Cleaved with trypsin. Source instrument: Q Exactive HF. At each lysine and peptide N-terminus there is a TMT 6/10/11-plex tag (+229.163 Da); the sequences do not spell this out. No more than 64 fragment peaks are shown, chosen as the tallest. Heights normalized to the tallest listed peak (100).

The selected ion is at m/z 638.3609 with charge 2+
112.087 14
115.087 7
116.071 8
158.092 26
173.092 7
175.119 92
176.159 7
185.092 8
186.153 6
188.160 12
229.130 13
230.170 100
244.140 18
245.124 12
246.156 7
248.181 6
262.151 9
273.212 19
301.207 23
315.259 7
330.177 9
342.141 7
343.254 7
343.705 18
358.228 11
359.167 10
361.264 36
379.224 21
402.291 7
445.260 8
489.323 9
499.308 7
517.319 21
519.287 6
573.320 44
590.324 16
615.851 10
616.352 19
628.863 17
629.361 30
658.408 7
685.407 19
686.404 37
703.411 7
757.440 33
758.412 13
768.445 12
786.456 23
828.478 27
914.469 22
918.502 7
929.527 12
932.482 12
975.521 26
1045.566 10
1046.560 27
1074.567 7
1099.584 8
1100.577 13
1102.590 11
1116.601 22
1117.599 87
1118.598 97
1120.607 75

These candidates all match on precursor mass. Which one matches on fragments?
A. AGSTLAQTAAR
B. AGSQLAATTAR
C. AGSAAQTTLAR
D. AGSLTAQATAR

The answer is B. The matched b and y ions number 7 for A, 15 for B, 7 for C and 8 for D.

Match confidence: confident, 99%
Identified fragments:
230.170,intact tag
175.119,y1
573.320,b4
686.404,b5
757.440,b6
629.361,precursor-H2O²⁺
828.478,b7
158.092,y1-NH3
975.521,y10
301.207,b1
273.212,a1
590.324,y6
112.087,Imm-R-NH3
229.130,y2-NH3
929.527,b8
358.228,b2
330.177,y3-NH3
445.260,b3
658.408,a5
703.411,y7
918.502,y9
246.156,y2
519.287,y5